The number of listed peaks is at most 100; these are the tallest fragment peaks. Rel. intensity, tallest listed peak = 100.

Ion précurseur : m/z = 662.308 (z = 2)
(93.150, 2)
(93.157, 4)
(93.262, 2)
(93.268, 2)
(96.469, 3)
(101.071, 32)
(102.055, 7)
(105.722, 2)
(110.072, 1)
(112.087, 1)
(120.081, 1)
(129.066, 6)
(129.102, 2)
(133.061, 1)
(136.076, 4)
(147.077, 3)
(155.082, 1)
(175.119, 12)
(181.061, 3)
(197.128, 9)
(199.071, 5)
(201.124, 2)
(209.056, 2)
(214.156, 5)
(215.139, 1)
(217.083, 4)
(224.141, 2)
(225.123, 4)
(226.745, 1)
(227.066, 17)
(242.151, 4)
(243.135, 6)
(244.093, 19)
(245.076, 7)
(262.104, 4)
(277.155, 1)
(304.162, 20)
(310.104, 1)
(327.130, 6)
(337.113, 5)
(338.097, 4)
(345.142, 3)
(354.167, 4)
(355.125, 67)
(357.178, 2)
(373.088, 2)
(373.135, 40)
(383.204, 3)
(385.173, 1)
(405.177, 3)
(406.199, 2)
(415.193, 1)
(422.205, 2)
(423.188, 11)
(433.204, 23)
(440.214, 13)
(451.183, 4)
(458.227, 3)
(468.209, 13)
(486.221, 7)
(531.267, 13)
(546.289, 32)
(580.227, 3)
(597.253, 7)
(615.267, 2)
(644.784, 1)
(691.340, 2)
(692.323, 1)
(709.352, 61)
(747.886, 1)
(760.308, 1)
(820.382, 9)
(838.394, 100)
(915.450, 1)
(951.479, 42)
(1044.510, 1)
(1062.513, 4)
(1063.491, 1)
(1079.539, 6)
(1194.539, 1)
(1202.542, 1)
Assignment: EDQIEYLEER
Assignment confidence: 99%
Modifications: none; Molecular formula: C56H86N14O23; Intensity explained: 82%; Bonds covered: 8 of 9; From protein: Heat shock protein 90 (WBGene00107635, A0A8R1YC69); Location: 178-187; Protein's organism: Pristionchus pacificus
Ions assigned: 101.07 (immonium Q), 102.06 (a1), 112.09 (immonium R-NH3), 136.08 (immonium Y), 175.12 (y1), 214.16 (internal-QI-CO), 215.14 (internal-IE-CO), 217.08 (a2), 225.12 (internal-IE-H2O), 227.07 (b2-H2O), 242.15 (internal-QI), 243.14 (internal-IE), 244.09 (internal-DQ), 245.08 (b2), 277.16 (internal-YL), 304.16 (y2), 345.14 (a3), 355.13 (b3-H2O), 357.18 (internal-DQI), 373.14 (b3), 406.20 (internal-IEY), 415.19 (y3-H2O), 433.20 (y3), 458.23 (a4), 468.21 (b4-H2O), 486.22 (b4), 531.27 (y8-H2O++), 546.29 (y4), 597.25 (b5-H2O), 615.27 (b5), 691.34 (y5-H2O), 692.32 (y5-NH3), 709.35 (y5), 820.38 (y6-H2O), 838.39 (y6), 951.48 (y7), 1062.51 (y8-NH3), 1079.54 (y8)

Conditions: Organisms in this study: Caenorhabditis briggsae and Pristionchus pacificus. The study tests whether the nematode GTSF-1 binds the RNA-dependent RNA polymerase RRF-3, rather than PIWI, across nematode species, and maps the binding domain. Immunoprecipitation with mass spectrometry of GTSF-1 from gravid adult lysates of C. briggsae and P. pacificus was compared with rabbit IgG control pull-downs or gtsf-1 deletion animals, with 4 biological replicates. Experimental condition: material: whole animals (gravid adults); genotype: wild type; treatment: IgG control (rabbit IgG); time: adult; extract: immunoprecipitation. Digestion enzyme: trypsin. Spectra were acquired by HCD fragmentation; the instrument was Q Exactive Plus.